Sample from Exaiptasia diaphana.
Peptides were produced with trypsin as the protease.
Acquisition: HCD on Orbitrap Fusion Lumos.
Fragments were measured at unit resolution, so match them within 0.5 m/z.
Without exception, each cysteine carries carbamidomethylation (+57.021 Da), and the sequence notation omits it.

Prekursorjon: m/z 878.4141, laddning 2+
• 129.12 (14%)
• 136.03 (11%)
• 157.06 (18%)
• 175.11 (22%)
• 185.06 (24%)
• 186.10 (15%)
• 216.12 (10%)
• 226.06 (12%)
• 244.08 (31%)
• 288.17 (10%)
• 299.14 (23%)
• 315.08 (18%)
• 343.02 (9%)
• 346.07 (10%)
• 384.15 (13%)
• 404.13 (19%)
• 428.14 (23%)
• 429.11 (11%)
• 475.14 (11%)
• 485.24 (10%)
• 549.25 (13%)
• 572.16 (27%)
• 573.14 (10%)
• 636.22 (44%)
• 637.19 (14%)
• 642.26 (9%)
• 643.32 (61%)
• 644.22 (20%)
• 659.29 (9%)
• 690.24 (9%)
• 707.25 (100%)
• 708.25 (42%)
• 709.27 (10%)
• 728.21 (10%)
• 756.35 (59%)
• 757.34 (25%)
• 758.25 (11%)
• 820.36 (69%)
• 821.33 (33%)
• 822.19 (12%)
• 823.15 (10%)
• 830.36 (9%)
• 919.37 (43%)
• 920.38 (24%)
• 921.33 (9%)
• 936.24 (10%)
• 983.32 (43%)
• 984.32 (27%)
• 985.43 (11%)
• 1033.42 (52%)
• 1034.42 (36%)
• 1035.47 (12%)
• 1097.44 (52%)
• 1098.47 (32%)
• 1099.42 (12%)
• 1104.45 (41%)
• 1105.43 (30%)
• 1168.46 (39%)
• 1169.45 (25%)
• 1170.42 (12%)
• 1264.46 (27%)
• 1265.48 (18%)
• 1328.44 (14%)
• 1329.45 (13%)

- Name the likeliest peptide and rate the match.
  IANECANYIASNM[+15.9949]IR 99%

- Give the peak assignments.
  y1 +R at 175.11 | y2 +I at 288.17 | y4 +NM[+15.9949] at 549.25 | y5 +S at 636.22 | y6 +A at 707.25 | y7 +I at 820.36 | y8 +Y at 983.32 | y9 +N at 1097.44 | y10 +A at 1168.46 | y11 +C at 1328.44 | b2 +IA at 185.06 | b3 +N at 299.14 | b4 +E at 428.14 | b6 +CA at 659.29 | b8 +NY at 936.24 | y6-NH3 at 690.24 | b6-NH3 at 642.26 | a2 or y1-H2O at 157.06 | imm Y at 136.03 | y5+i at 637.19 | y6+i at 708.25 | y7+i at 821.33 | y8+i at 984.32 | y9+i at 1098.47 | y10+i at 1169.45 | y11+i at 1329.45

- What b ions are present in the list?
  b2, b3, b4, b6 and b8.

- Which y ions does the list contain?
  y1, y2, y4, y5, y6, y7, y8, y9, y10 and y11.

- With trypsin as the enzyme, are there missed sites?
  The peptide contains none.